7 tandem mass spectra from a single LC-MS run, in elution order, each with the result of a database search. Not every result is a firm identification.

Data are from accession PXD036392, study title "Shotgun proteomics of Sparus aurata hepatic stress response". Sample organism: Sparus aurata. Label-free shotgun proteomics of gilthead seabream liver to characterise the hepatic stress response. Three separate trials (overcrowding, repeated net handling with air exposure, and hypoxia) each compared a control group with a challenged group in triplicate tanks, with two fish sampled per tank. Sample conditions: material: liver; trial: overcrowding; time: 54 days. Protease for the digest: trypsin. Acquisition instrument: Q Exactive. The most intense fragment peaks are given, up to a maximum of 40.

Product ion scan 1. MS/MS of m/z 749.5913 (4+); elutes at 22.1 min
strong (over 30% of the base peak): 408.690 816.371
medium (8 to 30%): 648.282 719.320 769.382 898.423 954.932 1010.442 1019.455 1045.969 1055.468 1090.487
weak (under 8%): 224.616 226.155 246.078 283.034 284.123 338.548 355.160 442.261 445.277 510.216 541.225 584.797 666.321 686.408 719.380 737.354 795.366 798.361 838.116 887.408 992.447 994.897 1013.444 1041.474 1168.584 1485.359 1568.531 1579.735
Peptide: KPEQTGGAEDTEERPPGEEAAPADQEEK
Assignment confidence: strong, 90%
Alternatives: none
Calculated monoisotopic mass: 2994.3326 Da | Explained intensity: 70% | Observed mass: 2994.336 Da
Ions assigned:
ion	m/z
b2	226.155
internal PGE	284.123
internal PEQ	355.160
y7²⁺	408.690
internal PPGEE	510.216
internal PADQE	541.225
y5	648.282
y6	719.320
b8	769.382
y7-H2O	798.361
y7	816.371
y8	887.408
b9	898.423
b18²⁺	954.932
b19-H2O²⁺	1010.442
b10	1013.444
b19²⁺	1019.455
b20-H2O²⁺	1045.969
b21²⁺	1090.487

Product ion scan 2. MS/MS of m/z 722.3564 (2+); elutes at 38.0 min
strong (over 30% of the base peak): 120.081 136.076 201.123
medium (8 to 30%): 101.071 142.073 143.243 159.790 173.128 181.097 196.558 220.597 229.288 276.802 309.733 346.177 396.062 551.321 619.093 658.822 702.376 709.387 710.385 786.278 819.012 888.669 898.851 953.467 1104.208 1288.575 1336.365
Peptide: VTYQDQGTYIQK
Assignment confidence: strong, 90%
Alternatives: none
Calculated monoisotopic mass: 1442.7042 Da | Explained intensity: 34% | Observed mass: 1442.698 Da
Ions assigned:
ion	m/z
imm. Q	101.071
imm. Y	136.076
a2	173.128
b2	201.123
b3-H2O	346.177
y4	551.321
y6	709.387

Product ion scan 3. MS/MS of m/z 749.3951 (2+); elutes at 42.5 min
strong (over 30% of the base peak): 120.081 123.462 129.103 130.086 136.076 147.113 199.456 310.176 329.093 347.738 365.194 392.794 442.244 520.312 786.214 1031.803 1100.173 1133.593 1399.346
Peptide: VGHALHAYEPLYK
Assignment confidence: strong, 90%
Alternatives: none
Calculated monoisotopic mass: 1496.7776 Da | Explained intensity: 52% | Observed mass: 1496.776 Da
Ions assigned:
ion	m/z
a2	129.103
y1-NH3	130.086
imm. Y	136.076
y1	147.113
y2	310.176
b4	365.194
y4	520.312
y9	1133.593

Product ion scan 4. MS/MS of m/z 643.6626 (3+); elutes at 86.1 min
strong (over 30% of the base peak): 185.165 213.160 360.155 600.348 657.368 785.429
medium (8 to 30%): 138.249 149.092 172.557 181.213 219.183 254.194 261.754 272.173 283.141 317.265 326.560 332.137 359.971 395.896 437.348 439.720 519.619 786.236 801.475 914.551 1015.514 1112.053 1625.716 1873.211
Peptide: IVGSPFDPTTEQGPQISR
Assignment confidence: strong, 90%
Alternatives: none
Calculated monoisotopic mass: 1927.9640 Da | Explained intensity: 45% | Observed mass: 1927.966 Da
Ions assigned:
ion	m/z
a2	185.165
b2	213.160
internal QGP	283.141
internal PFD	360.155
y5	600.348
y6	657.368
y7	785.429
b10	1015.514

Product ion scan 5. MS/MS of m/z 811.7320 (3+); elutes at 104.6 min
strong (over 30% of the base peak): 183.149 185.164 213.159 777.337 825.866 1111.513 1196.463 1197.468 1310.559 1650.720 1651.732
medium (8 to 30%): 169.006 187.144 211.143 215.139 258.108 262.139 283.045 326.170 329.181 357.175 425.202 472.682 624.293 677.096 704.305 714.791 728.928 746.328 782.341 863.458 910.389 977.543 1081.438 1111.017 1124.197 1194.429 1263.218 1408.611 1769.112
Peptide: VIAEGVITPHEYEEEIAQYDK
Assignment confidence: strong, 90%
Alternatives: none
Calculated monoisotopic mass: 2432.1747 Da | Explained intensity: 39% | Observed mass: 2432.174 Da
Ions assigned:
ion	m/z
a2	185.164
b2	213.159
internal AEG	258.108
y2	262.139
internal AEGV	357.175
y3	425.202
y5	624.293
y12²⁺	777.337
y13²⁺	825.866
y19²⁺	1111.017
y19²⁺+i	1111.513
y13	1650.720
y13+i	1651.732

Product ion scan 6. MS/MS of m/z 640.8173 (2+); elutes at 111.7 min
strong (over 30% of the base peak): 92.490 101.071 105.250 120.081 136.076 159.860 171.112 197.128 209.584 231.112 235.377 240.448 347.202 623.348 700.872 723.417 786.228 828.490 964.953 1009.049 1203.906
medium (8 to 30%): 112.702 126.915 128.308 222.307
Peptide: [Gln->pyro-Glu]-QFQGDVYLTAR
Assignment confidence: weak, 60%
Alternatives: none
Observed mass: 1279.620 Da
Ions assigned:
ion	m/z
imm. Q	101.071
imm. F	120.081
imm. Y	136.076
a2	231.112
y3	347.202
y5	623.348

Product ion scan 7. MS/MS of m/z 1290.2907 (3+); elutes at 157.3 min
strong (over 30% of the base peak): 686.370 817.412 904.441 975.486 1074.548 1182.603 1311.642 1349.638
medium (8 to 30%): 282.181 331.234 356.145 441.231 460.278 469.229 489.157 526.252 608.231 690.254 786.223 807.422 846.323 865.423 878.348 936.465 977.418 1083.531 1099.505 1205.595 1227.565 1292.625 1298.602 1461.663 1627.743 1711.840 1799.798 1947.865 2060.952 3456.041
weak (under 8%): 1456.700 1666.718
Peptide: APLPADLEEFVEGSGDDGFIVFTLGSMVASMPEEIAK
Assignment confidence: very strong, 99%
Alternatives: none
Calculated monoisotopic mass: 3867.8475 Da | Explained intensity: 75% | Observed mass: 3867.850 Da
Ions assigned:
ion	m/z
b3	282.181
y3	331.234
internal PEE	356.145
y4	460.278
internal PEEI	469.229
internal PADLE	526.252
y6	686.370
b8	807.422
y7	817.412
y8	904.441
b9	936.465
y9	975.486
y10	1074.548
b10	1083.531
b11	1182.603
y11	1205.595
y12	1292.625
b12	1311.642
y13	1349.638
b16	1627.743
b18	1799.798